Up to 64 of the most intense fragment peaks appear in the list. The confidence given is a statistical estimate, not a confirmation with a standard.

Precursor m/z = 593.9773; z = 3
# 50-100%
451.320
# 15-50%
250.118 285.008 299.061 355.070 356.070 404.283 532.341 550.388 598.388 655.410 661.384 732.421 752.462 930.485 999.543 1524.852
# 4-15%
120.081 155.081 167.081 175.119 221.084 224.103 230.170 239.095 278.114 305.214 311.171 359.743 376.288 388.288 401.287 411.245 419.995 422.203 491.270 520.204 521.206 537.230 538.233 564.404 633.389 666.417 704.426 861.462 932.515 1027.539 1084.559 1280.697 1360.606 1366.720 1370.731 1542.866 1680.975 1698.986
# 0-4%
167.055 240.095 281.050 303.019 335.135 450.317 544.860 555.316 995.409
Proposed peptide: (tmtpro)-VQEAES(ph)PGFK(tmtpro)
P(correct): 99%
Mods: a TMTpro tag on the N-terminus, phosphorylation on S6 and a TMTpro tag on K10; Molecular formula: C64[13C]14H125N14[15N]4O26P; Bond coverage: 9 of 9; From protein: Sodium-dependent phosphate transporter 2 (Slc20a2, Q80UP8); Taxon: Mus musculus; Precursor neutral mass: 1778.910 Da
Explained peaks: 451.32 is y1 | 661.38 is b3 | 655.41 is y3 | 732.42 is b4 | 532.34 is b2 | 598.39 is y2 | 404.28 is b1 | 752.46 is y4 | 930.49 is b6-H3PO4 | 305.21 is tag ion | 120.08 is imm(F) | 861.46 is b5 | 633.39 is a3 | 1084.56 is b8-H3PO4 | 411.25 is y5-H3PO4 2+ | 1027.54 is b7-H3PO4 | 376.29 is a1 | 155.08 is PG internal | 704.43 is a4

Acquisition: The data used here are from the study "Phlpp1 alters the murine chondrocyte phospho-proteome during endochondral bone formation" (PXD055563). The sample was sourced from Mus musculus. Sample conditions: material: chondrocytes; extract: phosphopeptide enriched (Fe-NTA); fraction: 05. Protease used: trypsin. The data come from Orbitrap Fusion Lumos.